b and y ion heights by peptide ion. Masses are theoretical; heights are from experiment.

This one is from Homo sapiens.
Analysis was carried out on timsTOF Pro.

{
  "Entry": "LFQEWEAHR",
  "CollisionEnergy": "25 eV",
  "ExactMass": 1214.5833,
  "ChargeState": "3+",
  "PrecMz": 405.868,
  "productMz": [955.438, 827.379, 698.337, 518.261, 512.258, 478.223, 383.215, 312.178],
  "h": [42, 69, 81, 74, 100, 64, 67, 72],
  "annotation": ["y7+", "y6+", "y5+", "b4+", "y4+", "y7++", "y3+", "y2+"]
}

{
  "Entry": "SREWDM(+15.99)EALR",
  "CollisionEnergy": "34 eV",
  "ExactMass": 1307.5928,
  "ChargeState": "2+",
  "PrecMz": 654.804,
  "productMz": [1065.467, 1021.404, 950.367, 750.345, 674.289, 635.318, 559.262, 488.283, 373.183, 359.240],
  "h": [12, 32, 46, 92, 100, 68, 53, 37, 73, 99],
  "annotation": ["y8+", "b8+", "b7+", "y6+", "b5+", "y5+", "b4+", "y4+", "b3+", "y3+"]
}

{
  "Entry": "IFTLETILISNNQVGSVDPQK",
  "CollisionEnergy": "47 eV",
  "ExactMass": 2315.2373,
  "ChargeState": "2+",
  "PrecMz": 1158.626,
  "productMz": [1498.786, 1385.702, 1359.752, 1272.618, 1245.709, 1185.586, 1131.666, 1071.543, 1044.634, 957.500, 931.550, 829.441, 818.466, 730.373, 705.382, 673.352, 604.334, 586.320, 487.251, 475.292, 372.224, 362.207, 261.160],
  "h": [23, 42, 26, 42, 17, 41, 18, 24, 34, 7, 58, 40, 72, 100, 60, 58, 59, 33, 73, 39, 38, 34, 29],
  "annotation": ["y14+", "y13+", "b12+", "y12+", "b11+", "y11+", "b10+", "y10+", "b9+", "y9+", "b8+", "y8+", "b7+", "y7+", "b6+", "y6+", "b5+", "y5+", "y4+", "b4+", "y3+", "b3+", "b2+"]
}

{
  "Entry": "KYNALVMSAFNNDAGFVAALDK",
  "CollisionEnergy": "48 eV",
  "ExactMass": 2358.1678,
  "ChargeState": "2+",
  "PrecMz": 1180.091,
  "productMz": [1239.619, 1125.576, 1120.563, 1006.520, 978.508, 891.493, 820.456, 820.439, 763.435, 689.398, 616.366, 590.330, 517.298, 477.246, 446.261, 406.208, 375.224, 262.140],
  "h": [45, 16, 60, 83, 16, 16, 44, 74, 56, 82, 38, 30, 61, 29, 96, 45, 100, 62],
  "annotation": ["b11+", "b10+", "y11+", "y10+", "b9+", "y9+", "y8+", "b7+", "y7+", "b6+", "y6+", "b5+", "y5+", "b4+", "y4+", "b3+", "y3+", "y2+"]
}